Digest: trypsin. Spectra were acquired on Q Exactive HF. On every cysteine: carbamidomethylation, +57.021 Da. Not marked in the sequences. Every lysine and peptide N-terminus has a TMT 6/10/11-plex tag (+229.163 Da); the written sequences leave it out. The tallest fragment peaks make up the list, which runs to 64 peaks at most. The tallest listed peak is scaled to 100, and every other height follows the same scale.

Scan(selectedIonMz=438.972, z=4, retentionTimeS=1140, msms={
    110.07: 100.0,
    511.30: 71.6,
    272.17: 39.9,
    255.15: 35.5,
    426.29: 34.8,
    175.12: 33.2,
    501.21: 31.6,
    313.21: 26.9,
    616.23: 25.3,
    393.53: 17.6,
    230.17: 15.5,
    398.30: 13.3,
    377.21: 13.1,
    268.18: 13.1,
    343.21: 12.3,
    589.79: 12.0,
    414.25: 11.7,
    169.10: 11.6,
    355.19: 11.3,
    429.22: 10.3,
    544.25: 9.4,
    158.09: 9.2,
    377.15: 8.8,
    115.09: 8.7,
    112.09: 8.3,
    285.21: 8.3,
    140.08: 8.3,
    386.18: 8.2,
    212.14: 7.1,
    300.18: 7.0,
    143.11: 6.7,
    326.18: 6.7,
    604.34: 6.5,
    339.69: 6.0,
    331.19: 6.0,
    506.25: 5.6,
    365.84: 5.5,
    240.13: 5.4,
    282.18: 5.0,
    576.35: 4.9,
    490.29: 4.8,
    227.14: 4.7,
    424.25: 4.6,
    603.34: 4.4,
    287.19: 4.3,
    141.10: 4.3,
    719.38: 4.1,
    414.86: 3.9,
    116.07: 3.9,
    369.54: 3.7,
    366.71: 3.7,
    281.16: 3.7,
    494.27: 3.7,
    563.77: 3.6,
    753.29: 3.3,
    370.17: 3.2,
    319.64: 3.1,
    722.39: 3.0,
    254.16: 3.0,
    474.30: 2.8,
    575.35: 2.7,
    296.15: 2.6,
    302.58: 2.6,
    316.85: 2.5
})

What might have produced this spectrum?
1) M[Oxidation]LHDNRDDPAAPR, 0.99

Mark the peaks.
- Imm-H, 110.07
- Imm-R-NH3, 112.09
- internal PA-CO, 141.10
- y1-NH3, 158.09
- internal PA, 169.10
- y1, 175.12
- cleaved tag, 230.17
- internal PAA, 240.13
- y2-H2O, 254.16
- y2-NH3, 255.15
- y2, 272.17
- y3-NH3, 326.18
- y3, 343.21
- b1, 377.21
- internal DNR, 386.18
- y4, 414.25
- b8+++, 414.86
- b2-CH4SO, 426.29
- b2, 490.29
- y5-NH3, 494.27
- internal DNRD, 501.21
- y9++, 506.25
- y5, 511.30
- y10++, 563.77

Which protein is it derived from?
PDZ and LIM domain protein 3 (Pdlim3, O70209), residues 188 to 200.